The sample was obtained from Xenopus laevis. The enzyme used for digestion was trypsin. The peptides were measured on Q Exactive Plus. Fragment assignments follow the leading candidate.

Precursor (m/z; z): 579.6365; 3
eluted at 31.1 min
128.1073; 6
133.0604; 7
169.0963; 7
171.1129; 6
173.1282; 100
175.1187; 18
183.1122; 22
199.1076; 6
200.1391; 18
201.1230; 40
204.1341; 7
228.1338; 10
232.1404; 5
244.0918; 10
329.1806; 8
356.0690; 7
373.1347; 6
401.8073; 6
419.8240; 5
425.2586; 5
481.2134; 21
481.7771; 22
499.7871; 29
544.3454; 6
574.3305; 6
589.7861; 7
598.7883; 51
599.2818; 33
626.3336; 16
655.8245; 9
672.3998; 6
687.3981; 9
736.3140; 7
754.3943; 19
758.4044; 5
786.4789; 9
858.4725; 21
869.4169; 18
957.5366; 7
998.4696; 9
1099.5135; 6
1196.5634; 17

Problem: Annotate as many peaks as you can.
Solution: a(2)+ at 173.1282; y(10)++ at 598.7883; b(2)+ at 201.1230; b(2)-H2O+ at 183.1122; y(6)+ at 754.3943; y(1)+ at 175.1187; internal QV-CO at 200.1391; y(7)+ at 869.4169; y(10)+ at 1196.5634; y(5)+ at 626.3336; internal QV at 228.1338; internal DQ at 244.0918; y(8)+ at 998.4696; b(3)+ at 329.1806; y(10)-H2O++ at 589.7861; internal PT at 199.1076; internal EDQ at 373.1347; y(9)+ at 1099.5135; internal PT-CO at 171.1129; y(3)+ at 425.2586

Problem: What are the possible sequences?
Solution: SLQVLPTEDQSNLHR (confidence 99%)